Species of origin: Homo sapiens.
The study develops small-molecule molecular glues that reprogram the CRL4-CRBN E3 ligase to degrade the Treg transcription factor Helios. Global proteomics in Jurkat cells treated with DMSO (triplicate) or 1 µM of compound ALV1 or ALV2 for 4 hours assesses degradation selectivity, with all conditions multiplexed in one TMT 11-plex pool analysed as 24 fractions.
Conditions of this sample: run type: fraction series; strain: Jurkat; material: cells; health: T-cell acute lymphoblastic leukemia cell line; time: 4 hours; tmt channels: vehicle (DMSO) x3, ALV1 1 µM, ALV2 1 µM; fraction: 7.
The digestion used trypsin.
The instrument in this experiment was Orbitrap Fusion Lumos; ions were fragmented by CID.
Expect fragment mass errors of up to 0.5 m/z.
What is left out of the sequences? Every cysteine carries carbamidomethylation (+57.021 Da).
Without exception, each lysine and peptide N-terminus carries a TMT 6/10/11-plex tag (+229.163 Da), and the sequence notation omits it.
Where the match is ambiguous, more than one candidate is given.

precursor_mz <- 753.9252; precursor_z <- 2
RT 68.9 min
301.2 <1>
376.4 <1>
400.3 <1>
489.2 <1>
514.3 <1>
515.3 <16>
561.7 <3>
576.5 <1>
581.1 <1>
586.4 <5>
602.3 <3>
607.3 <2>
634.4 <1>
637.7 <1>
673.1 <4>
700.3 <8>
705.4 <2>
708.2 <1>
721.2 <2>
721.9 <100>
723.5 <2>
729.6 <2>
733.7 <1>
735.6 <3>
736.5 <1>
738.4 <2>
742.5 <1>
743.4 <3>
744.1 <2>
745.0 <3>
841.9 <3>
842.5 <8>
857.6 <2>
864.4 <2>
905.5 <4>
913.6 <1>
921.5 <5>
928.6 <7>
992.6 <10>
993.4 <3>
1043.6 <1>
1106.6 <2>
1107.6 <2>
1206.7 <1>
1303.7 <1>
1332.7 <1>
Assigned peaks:
921.5  y6
992.6  y7
515.3  b3
586.4  b4
745.0  precursor-H2O^2+
993.4  y7 13C
Rank 1: AVDAPVMAM[Oxidation]K
Match confidence: 80%
Other possibilities: AVDAPVM[Oxidation]AMK (confidence 15%)
Protein: PMS1 protein homolog 1 (PMS1, P54277)
Taxon: Homo sapiens
Precursor neutral mass: 1505.836 Da